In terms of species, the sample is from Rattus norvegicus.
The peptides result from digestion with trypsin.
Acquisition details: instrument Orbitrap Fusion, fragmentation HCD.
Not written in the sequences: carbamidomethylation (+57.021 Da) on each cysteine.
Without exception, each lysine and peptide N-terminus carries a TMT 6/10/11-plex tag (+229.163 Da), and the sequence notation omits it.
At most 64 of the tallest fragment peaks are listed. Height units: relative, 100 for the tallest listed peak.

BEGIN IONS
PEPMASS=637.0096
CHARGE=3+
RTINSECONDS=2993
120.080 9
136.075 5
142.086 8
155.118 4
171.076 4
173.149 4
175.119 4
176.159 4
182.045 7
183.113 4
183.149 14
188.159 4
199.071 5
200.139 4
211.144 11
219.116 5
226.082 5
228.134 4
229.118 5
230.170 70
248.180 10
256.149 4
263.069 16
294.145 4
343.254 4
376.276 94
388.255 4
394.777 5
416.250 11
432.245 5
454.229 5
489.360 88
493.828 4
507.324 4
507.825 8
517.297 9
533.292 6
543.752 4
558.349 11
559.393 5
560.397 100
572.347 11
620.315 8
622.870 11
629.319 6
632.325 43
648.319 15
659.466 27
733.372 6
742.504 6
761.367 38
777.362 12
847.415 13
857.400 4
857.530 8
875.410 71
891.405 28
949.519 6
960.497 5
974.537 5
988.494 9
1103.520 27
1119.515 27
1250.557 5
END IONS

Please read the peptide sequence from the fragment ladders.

The neutral mass of the precursor (m/z 637.0096, 3+) is 1908.007 Da.

Here is the y series, read from the C-terminus and starting from water plus a proton (19.018):
y1 376.276: +357.258 = K(+229.16)
y2 489.360: +113.084 = L/I
y3 560.397: +71.037 = A
y4 659.466: +99.069 = V
From: last y ion; to: whole peptide (MH+); difference: 1249.55 = residues left unassigned

b fragments, read from the N-terminus, starting with one proton (1.007):
b1 416.250: +415.243 = W with the terminal +229.16
b2 517.297: +101.047 = T
b3 632.325: +115.028 = D
b4 761.367: +129.042 = E
b5 875.410: +114.043 = N
b6 988.494: +113.084 = L/I
b7 1103.520: +115.026 = D
b8 1250.557: +147.037 = M(+15.99)

Peptide matched to the spectrum: WTDENIDM[Oxidation]VALK, computed mass 1908.007 Da. The masses do not tell L from I, so that choice is not read from the ladders.

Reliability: 99%
Fragment ions: 200.139 [int NI-28]; 228.134 [int NI]; 229.118 [int ID]; 230.170 [cleaved tag]; 263.069 [int DM[Oxidation]]; 376.276 [y1]; 388.255 [a1]; 416.250 [b1]; 489.360 [y2]; 517.297 [b2]; 560.397 [y3]; 632.325 [b3]; 659.466 [y4]; 733.372 [a4]; 742.504 [y5-64]; 761.367 [b4]; 847.415 [a5]; 857.400 [b5-18]; 857.530 [y6-64]; 875.410 [b5]; 960.497 [a6]; 988.494 [b6]; 1103.520 [b7]; 1250.557 [b8]